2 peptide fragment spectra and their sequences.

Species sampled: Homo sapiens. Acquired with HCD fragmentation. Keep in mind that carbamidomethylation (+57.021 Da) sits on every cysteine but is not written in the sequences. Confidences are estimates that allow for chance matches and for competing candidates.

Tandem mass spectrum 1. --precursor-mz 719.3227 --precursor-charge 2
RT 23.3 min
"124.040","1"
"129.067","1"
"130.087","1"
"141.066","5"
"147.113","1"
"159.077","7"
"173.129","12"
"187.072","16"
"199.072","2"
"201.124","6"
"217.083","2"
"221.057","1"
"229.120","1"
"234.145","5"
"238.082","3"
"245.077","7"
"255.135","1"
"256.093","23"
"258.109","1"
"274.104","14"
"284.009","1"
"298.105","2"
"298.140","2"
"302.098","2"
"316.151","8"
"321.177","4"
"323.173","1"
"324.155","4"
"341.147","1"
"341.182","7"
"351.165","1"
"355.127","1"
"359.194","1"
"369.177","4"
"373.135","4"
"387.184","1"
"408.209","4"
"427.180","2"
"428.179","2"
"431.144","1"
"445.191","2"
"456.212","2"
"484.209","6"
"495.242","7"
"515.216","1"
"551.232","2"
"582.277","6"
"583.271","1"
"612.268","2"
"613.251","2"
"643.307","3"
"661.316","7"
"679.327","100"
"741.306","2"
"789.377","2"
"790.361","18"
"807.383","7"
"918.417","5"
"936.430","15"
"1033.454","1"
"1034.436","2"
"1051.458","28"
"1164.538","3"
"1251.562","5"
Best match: GESLDEQPSSSSSK
Confidence: high
Modifications: none
Protein: Cdc42 effector protein 4 (CDC42EP4, Q9H3Q1)
Measured neutral mass: 1436.631 Da
Labelled peaks:
"124.040","1" "?"
"129.067","1" "?"
"130.087","1" "y1-NH3"
"141.066","5" "?"
"147.113","1" "y1"
"159.077","7" "a2"
"173.129","12" "int(SL-CO)"
"187.072","16" "b2"
"199.072","2" "int(ES-H2O)"
"201.124","6" "int(SL)"
"217.083","2" "int(ES)"
"221.057","1" "?"
"229.120","1" "int(LD)"
"234.145","5" "y2"
"238.082","3" "?"
"245.077","7" "int(DE)"
"255.135","1" "?"
"256.093","23" "b3-H2O"
"258.109","1" "int(EQ)"
"274.104","14" "b3"
"284.009","1" "?"
"298.105","2" "?"
"298.140","2" "int(SLD-H2O)"
"302.098","2" "?"
"316.151","8" "int(SLD)"
"321.177","4" "y3"
"323.173","1" "?"
"324.155","4" "?"
"341.147","1" "?"
"341.182","7" "?"
"351.165","1" "?"
"355.127","1" "int(DEQ-H2O)"
"359.194","1" "a4"
"369.177","4" "b4-H2O"
"373.135","4" "int(DEQ)"
"387.184","1" "b4"
"408.209","4" "y4"
"427.180","2" "?"
"428.179","2" "?"
"431.144","1" "?"
"445.191","2" "int(ESLD)"
"456.212","2" "?"
"484.209","6" "b5-H2O"
"495.242","7" "y5"
"515.216","1" "?"
"551.232","2" "?"
"582.277","6" "y6"
"583.271","1" "?"
"612.268","2" "?"
"613.251","2" "b6-H2O"
"643.307","3" "?"
"661.316","7" "y7-H2O"
"679.327","100" "y7"
"741.306","2" "b7-H2O"
"789.377","2" "y8-H2O"
"790.361","18" "y8-NH3"
"807.383","7" "y8"
"918.417","5" "y9-H2O"
"936.430","15" "y9"
"1033.454","1" "y10-H2O"
"1034.436","2" "y10-NH3"
"1051.458","28" "y10"
"1164.538","3" "y11"
"1251.562","5" "y12"

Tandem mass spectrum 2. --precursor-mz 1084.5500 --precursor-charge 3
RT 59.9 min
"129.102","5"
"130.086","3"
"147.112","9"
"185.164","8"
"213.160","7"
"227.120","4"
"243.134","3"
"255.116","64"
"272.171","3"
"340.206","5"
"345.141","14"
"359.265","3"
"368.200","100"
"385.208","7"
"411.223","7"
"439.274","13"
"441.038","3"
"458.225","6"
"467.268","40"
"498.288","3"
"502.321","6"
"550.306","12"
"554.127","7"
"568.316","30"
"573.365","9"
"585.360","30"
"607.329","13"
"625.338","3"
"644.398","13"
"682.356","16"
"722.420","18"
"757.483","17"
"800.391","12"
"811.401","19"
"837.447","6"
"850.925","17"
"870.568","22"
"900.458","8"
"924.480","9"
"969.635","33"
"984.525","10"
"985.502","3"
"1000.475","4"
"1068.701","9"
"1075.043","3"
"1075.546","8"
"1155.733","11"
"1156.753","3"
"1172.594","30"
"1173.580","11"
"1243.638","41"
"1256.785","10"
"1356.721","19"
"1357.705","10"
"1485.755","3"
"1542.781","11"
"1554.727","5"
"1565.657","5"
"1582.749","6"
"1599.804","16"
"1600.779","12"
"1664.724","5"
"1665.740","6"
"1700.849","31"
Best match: [Carbamyl]-EHADFAGVERLALVTGGEIASTFDHPELVK
Confidence: fairly high
Modifications: carbamylation on the N-terminus
Protein: T-complex protein 1 subunit beta (CCT2, P78371)
Measured neutral mass: 3250.628 Da
Labelled peaks:
"129.102","5" "y1-H2O"
"130.086","3" "y1-NH3"
"147.112","9" "y1"
"185.164","8" "?"
"213.160","7" "?"
"227.120","4" "?"
"243.134","3" "?"
"255.116","64" "?"
"272.171","3" "?"
"340.206","5" "?"
"345.141","14" "int(TGGE)"
"359.265","3" "y3"
"368.200","100" "?"
"385.208","7" "?"
"411.223","7" "?"
"439.274","13" "?"
"441.038","3" "?"
"458.225","6" "?"
"467.268","40" "?"
"498.288","3" "?"
"502.321","6" "?"
"550.306","12" "?"
"554.127","7" "?"
"568.316","30" "?"
"573.365","9" "?"
"585.360","30" "y5"
"607.329","13" "?"
"625.338","3" "?"
"644.398","13" "?"
"682.356","16" "?"
"722.420","18" "y6"
"757.483","17" "?"
"800.391","12" "?"
"811.401","19" "?"
"837.447","6" "y7"
"850.925","17" "y16²⁺"
"870.568","22" "?"
"900.458","8" "y17²⁺"
"924.480","9" "?"
"969.635","33" "?"
"984.525","10" "y8"
"985.502","3" "?"
"1000.475","4" "?"
"1068.701","9" "?"
"1075.043","3" "b21-H2O²⁺"
"1075.546","8" "?"
"1155.733","11" "?"
"1156.753","3" "?"
"1172.594","30" "y10"
"1173.580","11" "?"
"1243.638","41" "y11"
"1256.785","10" "?"
"1356.721","19" "y12"
"1357.705","10" "?"
"1485.755","3" "y13"
"1542.781","11" "y14"
"1554.727","5" "?"
"1565.657","5" "?"
"1582.749","6" "?"
"1599.804","16" "y15"
"1600.779","12" "?"
"1664.724","5" "?"
"1665.740","6" "?"
"1700.849","31" "y16"